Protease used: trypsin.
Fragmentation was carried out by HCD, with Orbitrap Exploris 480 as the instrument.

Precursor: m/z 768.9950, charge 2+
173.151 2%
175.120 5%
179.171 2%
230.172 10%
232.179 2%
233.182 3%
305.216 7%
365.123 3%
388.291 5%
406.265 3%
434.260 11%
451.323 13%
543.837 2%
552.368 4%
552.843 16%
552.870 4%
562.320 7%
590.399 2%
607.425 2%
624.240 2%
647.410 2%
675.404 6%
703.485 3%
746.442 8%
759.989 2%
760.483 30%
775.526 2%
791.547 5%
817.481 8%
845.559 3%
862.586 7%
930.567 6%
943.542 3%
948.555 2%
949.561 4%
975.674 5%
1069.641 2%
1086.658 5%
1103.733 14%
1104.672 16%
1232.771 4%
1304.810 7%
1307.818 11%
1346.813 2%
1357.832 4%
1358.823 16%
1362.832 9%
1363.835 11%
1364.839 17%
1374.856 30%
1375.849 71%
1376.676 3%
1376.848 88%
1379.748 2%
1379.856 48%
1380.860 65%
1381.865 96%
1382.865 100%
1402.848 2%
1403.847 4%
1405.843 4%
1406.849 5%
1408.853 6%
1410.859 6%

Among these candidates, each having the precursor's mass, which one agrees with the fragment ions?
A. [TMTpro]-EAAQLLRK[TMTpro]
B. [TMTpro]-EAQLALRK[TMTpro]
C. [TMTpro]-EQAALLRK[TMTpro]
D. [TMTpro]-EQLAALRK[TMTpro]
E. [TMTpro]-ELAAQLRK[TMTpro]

D

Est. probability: 99%
Labelled peaks:
mz,ion
760.483,prec-NH3(2+)
1103.733,y7
451.323,y1
434.260,b1
817.481,b5
746.442,b4
305.216,intact tag
862.586,y5
562.320,b2
675.404,b3
930.567,b6
1086.658,b7
975.674,y6
791.547,y4
552.870,y7(2+) iso1
552.368,y7(2+)
703.485,y3-NH3
845.559,y5-NH3
406.265,a1
590.399,y2-NH3
607.425,y2
543.837,b7(2+)
647.410,a3
1069.641,b7-NH3
759.989,prec-H2O(2+)